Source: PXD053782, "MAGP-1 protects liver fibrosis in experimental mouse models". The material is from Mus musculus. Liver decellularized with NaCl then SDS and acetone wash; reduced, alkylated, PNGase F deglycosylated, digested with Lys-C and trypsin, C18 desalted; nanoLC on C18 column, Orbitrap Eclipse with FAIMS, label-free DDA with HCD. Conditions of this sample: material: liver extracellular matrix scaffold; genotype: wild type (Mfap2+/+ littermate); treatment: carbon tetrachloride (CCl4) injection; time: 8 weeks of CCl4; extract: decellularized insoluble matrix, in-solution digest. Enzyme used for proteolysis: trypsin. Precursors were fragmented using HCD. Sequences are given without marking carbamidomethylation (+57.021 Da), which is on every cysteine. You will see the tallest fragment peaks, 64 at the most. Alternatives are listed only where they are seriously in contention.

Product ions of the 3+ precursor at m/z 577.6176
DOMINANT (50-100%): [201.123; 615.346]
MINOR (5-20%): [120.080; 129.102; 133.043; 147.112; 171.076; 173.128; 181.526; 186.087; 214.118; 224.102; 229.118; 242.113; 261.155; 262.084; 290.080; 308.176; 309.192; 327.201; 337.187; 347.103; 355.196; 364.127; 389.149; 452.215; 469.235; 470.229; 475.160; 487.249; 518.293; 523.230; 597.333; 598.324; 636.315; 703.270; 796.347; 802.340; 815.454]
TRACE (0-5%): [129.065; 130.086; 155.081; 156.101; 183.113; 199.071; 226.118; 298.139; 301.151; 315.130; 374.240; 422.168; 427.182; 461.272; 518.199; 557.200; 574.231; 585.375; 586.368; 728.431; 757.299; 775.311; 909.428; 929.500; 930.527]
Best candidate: DICEGQVNSLPGSINK
Assignment confidence: 99%
Chemical formula: C71H119N21O27S | Calculated monoisotopic mass: 1729.8305 Da | Precursor mass error: +0.3 ppm | Explained intensity: 69% | Backbone bonds with an ion: 12 of 15 | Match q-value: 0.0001 | Protein match: Complement C3 (C3, P01027) | Protein's organism: Mus musculus
Ions assigned: 615.346 is y6 | 201.123 is a2 | 261.155 is y2 | 242.113 is internal PGS | 290.080 is internal CE | 133.043 is C(cam) immonium | 475.160 is internal CEGQ | 389.149 is b3 | 229.118 is b2 | 518.293 is y5 | 347.103 is internal CEG | 598.324 is y6-NH3 | 597.333 is y6-H2O | 703.270 is b6 | 129.102 is y1-H2O | 308.176 is y6++ | 262.084 is internal CE-CO | 815.454 is y8 | 147.112 is y1 | 224.102 is internal PGS-H2O | 355.196 is internal SLPG | 802.340 is b7 | 186.087 is internal GQ | 214.118 is internal VN | 728.431 is y7 | 130.086 is y1-NH3 | 461.272 is y4 | 155.081 is internal PG | 929.500 is y9 | 301.151 is internal VNS | 557.200 is b5-H2O | 315.130 is internal EGQ | 374.240 is y3